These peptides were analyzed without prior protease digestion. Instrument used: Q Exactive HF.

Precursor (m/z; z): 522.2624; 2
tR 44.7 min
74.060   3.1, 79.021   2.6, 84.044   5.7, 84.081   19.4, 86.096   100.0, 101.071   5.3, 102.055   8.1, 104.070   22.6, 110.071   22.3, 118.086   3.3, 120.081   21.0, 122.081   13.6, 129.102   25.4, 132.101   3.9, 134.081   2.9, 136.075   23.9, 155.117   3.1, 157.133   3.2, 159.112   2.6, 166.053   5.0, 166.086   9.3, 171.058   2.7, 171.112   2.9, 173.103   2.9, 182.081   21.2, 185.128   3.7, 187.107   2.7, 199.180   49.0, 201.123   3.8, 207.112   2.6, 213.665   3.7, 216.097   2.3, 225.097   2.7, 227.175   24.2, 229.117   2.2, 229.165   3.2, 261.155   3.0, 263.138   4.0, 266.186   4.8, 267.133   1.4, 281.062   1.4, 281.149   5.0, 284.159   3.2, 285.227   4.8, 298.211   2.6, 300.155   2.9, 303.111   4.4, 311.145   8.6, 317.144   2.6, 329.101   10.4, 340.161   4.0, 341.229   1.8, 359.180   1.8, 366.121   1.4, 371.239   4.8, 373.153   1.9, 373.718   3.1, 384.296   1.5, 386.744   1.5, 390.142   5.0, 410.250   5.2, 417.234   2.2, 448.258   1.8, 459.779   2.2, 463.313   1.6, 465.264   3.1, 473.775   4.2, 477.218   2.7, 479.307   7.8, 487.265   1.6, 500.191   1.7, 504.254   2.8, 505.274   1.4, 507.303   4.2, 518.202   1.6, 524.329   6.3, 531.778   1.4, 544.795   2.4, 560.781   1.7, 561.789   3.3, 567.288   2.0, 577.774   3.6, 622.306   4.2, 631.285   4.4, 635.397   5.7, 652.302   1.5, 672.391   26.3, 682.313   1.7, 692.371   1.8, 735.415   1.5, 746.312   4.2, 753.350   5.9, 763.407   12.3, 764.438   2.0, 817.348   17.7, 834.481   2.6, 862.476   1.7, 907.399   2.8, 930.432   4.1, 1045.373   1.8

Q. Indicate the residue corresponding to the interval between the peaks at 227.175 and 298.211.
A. The gap is 71.036, which matches alanine (A), residue mass 71.037.

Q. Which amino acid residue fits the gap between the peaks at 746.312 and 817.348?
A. The gap equals 71.036 and corresponds to alanine (A), which has a residue mass of 71.037.

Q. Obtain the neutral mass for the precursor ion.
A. The neutral mass is 1042.510 Da, from (m/z − 1.00728) × 2.

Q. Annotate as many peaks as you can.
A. 166.053 y1, 303.111 y2, 390.142 y3, 518.202 y4, 631.285 y5, 746.312 y6, 817.348 y7, 930.432 y8, 227.175 b2, 298.211 b3, 102.055 y1-CH4SO, 500.191 y4-H2O, 567.288 y5-CH4SO, 682.313 y6-CH4SO, 753.350 y7-CH4SO, 199.180 a2, 300.155 internal LAD, 84.044 imm Q-NH3, 86.096 imm L/I, 101.071 imm Q, 110.071 imm H

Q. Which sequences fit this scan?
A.
- ILADIQSHM[Oxidation] (99%)